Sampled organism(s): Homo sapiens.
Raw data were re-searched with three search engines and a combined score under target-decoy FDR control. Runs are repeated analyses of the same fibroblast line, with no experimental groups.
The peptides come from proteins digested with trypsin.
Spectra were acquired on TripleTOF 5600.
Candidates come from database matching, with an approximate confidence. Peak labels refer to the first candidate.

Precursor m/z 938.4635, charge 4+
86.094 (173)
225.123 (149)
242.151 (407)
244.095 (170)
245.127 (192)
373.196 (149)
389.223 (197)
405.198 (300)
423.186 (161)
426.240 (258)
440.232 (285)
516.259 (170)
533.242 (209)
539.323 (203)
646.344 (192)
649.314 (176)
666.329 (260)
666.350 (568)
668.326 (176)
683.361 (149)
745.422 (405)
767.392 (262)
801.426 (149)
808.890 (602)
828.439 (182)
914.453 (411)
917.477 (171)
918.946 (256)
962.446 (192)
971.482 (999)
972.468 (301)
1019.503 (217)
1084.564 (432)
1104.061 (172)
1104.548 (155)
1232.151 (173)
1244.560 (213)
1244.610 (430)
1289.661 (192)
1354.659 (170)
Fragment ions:
| m/z | ion |
|---|---|
| 86.094 | Imm-L/I |
| 225.123 | b(2)-17 |
| 242.151 | b(2) |
| 244.095 | int(EN) |
| 389.223 | b(3) |
| 426.240 | int(PSAGL) |
| 440.232 | y(3) |
| 539.323 | int(PSAGLL) |
| 646.344 | b(5) |
| 649.314 | y(5)-17 |
| 666.329 | y(5) |
| 745.422 | b(6) |
| 767.392 | y(6) |
| 808.890 | y(13)^2 |
| 828.439 | b(7)-18 |
| 914.453 | y(7) |
| 917.477 | b(8) |
| 918.946 | y(15)^2 |
| 962.446 | y(16)^2 |
| 971.482 | y(8) |
| 1084.564 | y(9) |
| 1104.061 | y(19)^2 |
| 1244.560 | y(10) |
| 1354.659 | y(11)-18 |
Potential peptides:
1. LQFWAVTAENEPSAGLLSGYPFQC(+57.02)LGFTPEHQR: 90%
Modified residues: carbamidomethylation on C24; Calculated monoisotopic mass: 3749.7937 Da; Precursor mass error: +8.3 ppm; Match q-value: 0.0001; Order not shown by the fragments: L1-Q2, W4-A5, T7-A8, E9-A14, G15-L17, G19-Y20, P21-Q23, P29-E30, H31-R33